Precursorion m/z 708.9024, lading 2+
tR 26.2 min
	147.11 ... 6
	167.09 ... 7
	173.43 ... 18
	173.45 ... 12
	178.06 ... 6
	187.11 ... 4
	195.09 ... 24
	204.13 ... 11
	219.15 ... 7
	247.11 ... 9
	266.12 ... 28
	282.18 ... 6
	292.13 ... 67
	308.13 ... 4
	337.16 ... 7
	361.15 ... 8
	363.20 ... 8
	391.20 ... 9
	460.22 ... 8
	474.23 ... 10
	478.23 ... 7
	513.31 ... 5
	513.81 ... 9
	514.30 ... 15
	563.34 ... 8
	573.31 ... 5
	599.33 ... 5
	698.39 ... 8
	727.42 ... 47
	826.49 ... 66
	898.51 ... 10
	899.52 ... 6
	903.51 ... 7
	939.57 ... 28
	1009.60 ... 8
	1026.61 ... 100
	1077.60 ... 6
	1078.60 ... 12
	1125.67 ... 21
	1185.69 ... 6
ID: SGFVSIVGRPNVGK
Match probability: 99%
Share of listed intensity explained: 67%; Bond coverage: 8 of 13; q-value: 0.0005; Protein match: GTPase Era (era, Q182C3); Protein positions: 4-17; Protein's organism: Clostridioides difficile; Precursor neutral mass: 1415.790 Da; Order not shown by the fragments: S1-F3, G8-R9, P10-V12
Assigned peaks:
	147.11 ... 6 y1
	167.09 ... 7 ?
	173.43 ... 18 ?
	173.45 ... 12 ?
	178.06 ... 6 ?
	187.11 ... 4 y2-17
	195.09 ... 24 ?
	204.13 ... 11 y2
	219.15 ... 7 ?
	247.11 ... 9 ?
	266.12 ... 28 ?
	282.18 ... 6 ?
	292.13 ... 67 b3
	308.13 ... 4 ?
	337.16 ... 7 ?
	361.15 ... 8 ?
	363.20 ... 8 a4
	391.20 ... 9 b4
	460.22 ... 8 b5-18
	474.23 ... 10 ?
	478.23 ... 7 b5
	513.31 ... 5 ?
	513.81 ... 9 y10^2+
	514.30 ... 15 y5
	563.34 ... 8 y11^2+
	573.31 ... 5 b6-18
	599.33 ... 5 ?
	698.39 ... 8 ?
	727.42 ... 47 y7
	826.49 ... 66 y8
	898.51 ... 10 ?
	899.52 ... 6 ?
	903.51 ... 7 b9
	939.57 ... 28 y9
	1009.60 ... 8 ?
	1026.61 ... 100 y10
	1077.60 ... 6 ?
	1078.60 ... 12 ?
	1125.67 ... 21 y11
	1185.69 ... 6 ?

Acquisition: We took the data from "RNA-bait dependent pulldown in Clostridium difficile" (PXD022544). The sample comes from Clostridioides difficile 630. Sample conditions: strain: 630; material: cell lysate; extract: RNA-bait pull-down eluate (streptavidin beads). Peptides were generated by digestion with trypsin. Spectra from Orbitrap Fusion, fragmentation method HCD.